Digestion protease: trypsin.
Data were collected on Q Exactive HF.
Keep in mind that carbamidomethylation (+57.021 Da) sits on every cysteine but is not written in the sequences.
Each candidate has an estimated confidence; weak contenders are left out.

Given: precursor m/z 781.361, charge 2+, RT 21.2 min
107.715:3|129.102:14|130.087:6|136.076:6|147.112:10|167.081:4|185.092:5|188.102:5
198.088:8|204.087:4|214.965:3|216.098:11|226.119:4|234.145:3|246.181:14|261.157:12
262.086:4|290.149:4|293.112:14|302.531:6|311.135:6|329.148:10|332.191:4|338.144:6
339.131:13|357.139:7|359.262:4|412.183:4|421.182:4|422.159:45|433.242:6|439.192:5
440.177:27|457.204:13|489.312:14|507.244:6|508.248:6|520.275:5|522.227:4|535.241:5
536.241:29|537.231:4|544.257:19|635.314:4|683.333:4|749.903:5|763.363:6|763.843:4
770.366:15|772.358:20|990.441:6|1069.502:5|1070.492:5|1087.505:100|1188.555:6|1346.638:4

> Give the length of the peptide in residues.
Residues: 15.

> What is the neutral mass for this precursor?
Take the m/z, subtract 1.00728, multiply what remains by 2, and you get 1560.707 Da.

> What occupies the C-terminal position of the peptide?
Lysine, written K.

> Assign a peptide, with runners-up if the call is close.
{"QSGTTPGYSYSTANK": "99%"}

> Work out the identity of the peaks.
147.112 = y1; 261.157 = y2; 332.191 = y3; 433.242 = y4; 520.275 = y5; 683.333 = y6; 770.366 = y7; 990.441 = y9; 1087.505 = y10; 544.257 = y10^2; 1188.555 = y11; 1346.638 = y13; 216.098 = b2; 129.102 = y1-18; 130.087 = y1-17; 1069.502 = y10-18; 1070.492 = y10-17; 535.241 = y10-18^2; 198.088 = b2-18; 357.139 = b4-17; 457.204 = b5-18; 188.102 = a2; 772.358 = parent-18^2; 136.076 = Y immonium

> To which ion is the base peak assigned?
m/z 1087.505 is assigned as y10, that is, the last 10 residues (PGYSYSTANK), charge 1+.